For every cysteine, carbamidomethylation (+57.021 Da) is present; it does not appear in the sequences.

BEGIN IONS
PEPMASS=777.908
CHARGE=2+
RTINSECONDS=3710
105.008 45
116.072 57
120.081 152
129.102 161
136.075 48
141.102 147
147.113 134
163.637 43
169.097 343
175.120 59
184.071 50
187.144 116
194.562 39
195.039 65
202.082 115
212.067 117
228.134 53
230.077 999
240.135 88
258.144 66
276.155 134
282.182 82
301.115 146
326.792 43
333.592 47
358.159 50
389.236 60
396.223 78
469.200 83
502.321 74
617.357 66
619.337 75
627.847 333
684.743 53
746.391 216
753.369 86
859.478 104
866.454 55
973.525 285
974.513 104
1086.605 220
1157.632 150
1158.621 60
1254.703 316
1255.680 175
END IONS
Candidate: DNAPALNIEDLIEK (near certain)
Elemental formula: C67H111N17O25; Matched intensity: 78%; Cleavages seen: 12 of 13; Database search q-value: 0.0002; Taxon: Mus musculus
Assigned peaks: 230.077 (b2); 169.097 (int. AP); 627.847 (y11(2+)); 1254.703 (y11); 973.525 (y8); 1086.605 (y9); 746.391 (y6); 129.102 (y1-H2O); 1157.632 (y10); 141.102 (int. AP-CO); 301.115 (b3); 147.113 (y1); 276.155 (y2); 212.067 (b2-H2O); 202.082 (a2); 859.478 (y7); 240.135 (int. APA); 469.200 (b5); 282.182 (int. PAL); 396.223 (int. PALN); 619.337 (y11-NH3(2+)); 502.321 (y4); 258.144 (y2-H2O); 617.357 (y5); 389.236 (y3); 228.134 (int. LN); 358.159 (int. IED)

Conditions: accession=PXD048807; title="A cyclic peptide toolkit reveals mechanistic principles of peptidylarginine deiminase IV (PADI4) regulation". Sampled organism(s): Mus musculus. Sample details: strain: E14 mouse embryonic stem cells; material: cell lysate; genotype: stable expression of human PADI4; extract: cyclic peptide pull-down. Digestion of the proteins employed trypsin. The measurements used Q Exactive as the mass spectrometer and HCD for fragmentation.